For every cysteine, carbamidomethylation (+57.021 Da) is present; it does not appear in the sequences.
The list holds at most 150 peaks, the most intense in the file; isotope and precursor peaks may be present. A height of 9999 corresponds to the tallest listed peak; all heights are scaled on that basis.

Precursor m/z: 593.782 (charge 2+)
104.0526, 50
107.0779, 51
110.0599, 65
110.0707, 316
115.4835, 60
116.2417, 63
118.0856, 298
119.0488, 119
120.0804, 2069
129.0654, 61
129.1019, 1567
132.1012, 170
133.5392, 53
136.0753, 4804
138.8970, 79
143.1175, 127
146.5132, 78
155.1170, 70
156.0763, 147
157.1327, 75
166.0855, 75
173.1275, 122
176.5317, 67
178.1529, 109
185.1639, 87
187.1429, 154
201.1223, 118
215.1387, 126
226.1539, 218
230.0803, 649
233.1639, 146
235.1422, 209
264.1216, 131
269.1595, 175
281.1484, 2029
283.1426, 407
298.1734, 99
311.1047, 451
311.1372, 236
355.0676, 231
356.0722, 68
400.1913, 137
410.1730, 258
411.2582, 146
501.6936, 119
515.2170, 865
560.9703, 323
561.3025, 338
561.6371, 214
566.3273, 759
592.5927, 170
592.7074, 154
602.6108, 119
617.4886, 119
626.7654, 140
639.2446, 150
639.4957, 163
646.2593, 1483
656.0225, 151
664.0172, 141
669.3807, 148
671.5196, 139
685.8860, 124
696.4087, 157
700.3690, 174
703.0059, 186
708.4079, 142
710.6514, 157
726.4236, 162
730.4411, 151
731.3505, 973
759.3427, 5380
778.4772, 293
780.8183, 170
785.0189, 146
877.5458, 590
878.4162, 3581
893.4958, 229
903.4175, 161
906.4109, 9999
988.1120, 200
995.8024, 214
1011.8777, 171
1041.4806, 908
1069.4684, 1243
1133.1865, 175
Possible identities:
- RQDDMLFYV | confident, 99%
Elemental formula: C53H79N13O16S; Share of listed intensity explained: 72%; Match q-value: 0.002; Protein match: Uncharacterized protein KIAA0930 (KIAA0930, Q6ICG6); Location: 47-55
Fragment ions: 104.0526 Imm-M | 118.0856 y1 | 120.0804 Imm-F | 136.0753 Imm-Y | 281.1484 y2 | 283.1426 internal FY-CO | 311.1372 internal FY | 400.1913 b3 | 515.2170 b4 | 646.2593 b5 | 731.3505 a6 | 759.3427 b6 | 878.4162 a7 | 906.4109 b7 | 1041.4806 a8 | 1069.4684 b8

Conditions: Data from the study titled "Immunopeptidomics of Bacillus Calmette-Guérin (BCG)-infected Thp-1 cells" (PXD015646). Sample details: organism: Homo sapiens infected with Mycobacterium bovis BCG; strain: THP-1; material: macrophage-like cells (PMA-differentiated); treatment: infection with BCG-GFP; extract: HLA class I-bound peptides (W6/32 immunoprecipitation); fraction: pooled even HPLC fractions. Enzyme: none (no digestion step). Analysis was carried out on Orbitrap Fusion Lumos.